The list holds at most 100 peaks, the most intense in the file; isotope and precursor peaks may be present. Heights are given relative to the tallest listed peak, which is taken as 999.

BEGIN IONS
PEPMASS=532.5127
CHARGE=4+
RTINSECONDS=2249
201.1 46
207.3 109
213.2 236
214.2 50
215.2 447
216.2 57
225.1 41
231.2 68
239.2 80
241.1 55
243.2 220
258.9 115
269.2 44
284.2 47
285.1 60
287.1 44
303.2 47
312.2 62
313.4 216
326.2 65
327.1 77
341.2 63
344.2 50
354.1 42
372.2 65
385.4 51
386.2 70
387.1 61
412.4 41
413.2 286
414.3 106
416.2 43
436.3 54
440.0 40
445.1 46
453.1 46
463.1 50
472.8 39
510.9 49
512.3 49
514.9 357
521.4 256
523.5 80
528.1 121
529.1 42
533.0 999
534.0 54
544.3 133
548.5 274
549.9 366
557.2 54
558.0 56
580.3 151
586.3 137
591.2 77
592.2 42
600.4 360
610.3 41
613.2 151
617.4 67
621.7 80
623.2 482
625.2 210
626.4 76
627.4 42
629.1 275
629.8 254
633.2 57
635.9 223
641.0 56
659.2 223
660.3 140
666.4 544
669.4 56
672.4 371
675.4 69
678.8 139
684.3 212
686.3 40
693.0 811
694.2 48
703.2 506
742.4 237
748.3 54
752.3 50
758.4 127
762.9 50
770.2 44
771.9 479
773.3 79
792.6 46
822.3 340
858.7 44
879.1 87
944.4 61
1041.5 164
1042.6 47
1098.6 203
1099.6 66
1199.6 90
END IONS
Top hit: LEELTHFVRDDFPDTHR
Probability correct: 99%
Mods: none; Bonds covered: 9 of 16; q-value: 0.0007; Source protein: N-acetyl-S-alkylcysteine monooxygenase (cmoO, O34846); Taxon: Bacillus subtilis; Order not fixed by the main ion series: F7-D11, P13-D14, H16-R17
Interpreted peaks: y3++ at 207.3 | a2+ at 215.2 | b2-H2O+ at 225.1 | b2+ or b4++ at 243.2 | y2+ at 312.2 | y5++ at 313.4 | a3+ at 344.2 | b3-H2O+ at 354.1 | b3+ at 372.2 | y3+ at 413.2 | y3+ M+1 at 414.3 | y12+++ at 514.9 | y13+++ at 548.5 | b5+ at 586.3 | y5+ at 625.2 | y5+ M+1 at 626.4 | y15+++ or y10++ at 629.1 | y16+++ at 672.4 | b11++ at 678.8 | y11++ at 703.2 | y13++ at 822.3

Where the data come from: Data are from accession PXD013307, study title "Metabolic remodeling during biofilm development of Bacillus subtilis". The biological source of the sample is Bacillus subtilis subsp. subtilis NCIB 3610 = ATCC 6051 = DSM 10. The sample: strain: NCIB 3610; material: pellicle biofilm cells; time: 32 h. Protein digestion was performed with trypsin. Fragmented using HCD. Fragments were measured at unit resolution, so match them within 0.5 m/z.